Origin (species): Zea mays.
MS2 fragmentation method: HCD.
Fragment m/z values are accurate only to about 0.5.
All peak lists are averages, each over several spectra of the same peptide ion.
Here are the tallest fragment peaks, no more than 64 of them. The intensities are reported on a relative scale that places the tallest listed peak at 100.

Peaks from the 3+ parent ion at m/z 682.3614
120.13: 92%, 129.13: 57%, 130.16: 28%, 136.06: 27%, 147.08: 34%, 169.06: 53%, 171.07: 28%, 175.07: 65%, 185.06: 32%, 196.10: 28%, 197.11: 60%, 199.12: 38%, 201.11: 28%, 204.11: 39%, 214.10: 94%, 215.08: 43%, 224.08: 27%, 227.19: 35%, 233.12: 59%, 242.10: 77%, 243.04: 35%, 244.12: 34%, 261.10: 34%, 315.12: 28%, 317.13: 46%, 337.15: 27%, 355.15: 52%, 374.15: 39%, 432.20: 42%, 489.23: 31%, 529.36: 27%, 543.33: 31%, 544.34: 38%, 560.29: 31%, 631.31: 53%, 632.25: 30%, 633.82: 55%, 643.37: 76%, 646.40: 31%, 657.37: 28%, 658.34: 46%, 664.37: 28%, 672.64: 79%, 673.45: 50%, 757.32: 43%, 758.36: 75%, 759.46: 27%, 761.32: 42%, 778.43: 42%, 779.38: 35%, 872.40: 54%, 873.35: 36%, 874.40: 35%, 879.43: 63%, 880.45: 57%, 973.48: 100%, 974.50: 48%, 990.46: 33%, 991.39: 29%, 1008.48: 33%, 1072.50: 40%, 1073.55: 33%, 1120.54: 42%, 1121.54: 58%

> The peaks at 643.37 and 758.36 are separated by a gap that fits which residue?
Here the gap is 114.99, a match for aspartate (D) with its residue mass of 115.03.

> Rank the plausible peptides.
M[+15.9949]LLDASGGIVVTNDGNAILR, probability 99%

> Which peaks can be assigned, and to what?
175.07 (y1); 201.11 (y3(2+)); 643.37 (y6); 758.36 (y7); 872.40 (y8); 261.10 (b2); 374.15 (b3); 489.23 (b4); 560.29 (b5); 761.32 (b8); 879.43 (b18(2+)); 233.12 (a2); 973.48 (y9 or b10); 1072.50 (y10 or b11); 759.46 (y7 iso1); 873.35 (y8 iso1)

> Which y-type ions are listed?
y1, y3, y6, y7 and y8.